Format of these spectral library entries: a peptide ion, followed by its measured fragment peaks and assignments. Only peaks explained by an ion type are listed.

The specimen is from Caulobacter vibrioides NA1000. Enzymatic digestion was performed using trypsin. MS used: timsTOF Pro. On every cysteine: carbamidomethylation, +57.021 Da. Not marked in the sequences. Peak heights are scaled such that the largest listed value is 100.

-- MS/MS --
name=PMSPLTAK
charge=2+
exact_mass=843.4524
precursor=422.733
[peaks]
747.408 82 y7
616.370 100 y6
609.305 39 b6-18
598.351 28 y6-18
529.338 90 y5
526.270 12 b5
511.320 16 y5-18
432.281 30 y4
413.181 9 b4
399.221 21 int. SPLT
383.229 21 int. PLTA
319.195 36 y3
316.130 39 b3
312.191 37 int. PLT
301.182 19 y3-18
298.175 37 int. SPL
298.118 36 b3-18
294.181 62 int. PLT-18
Conf.: confident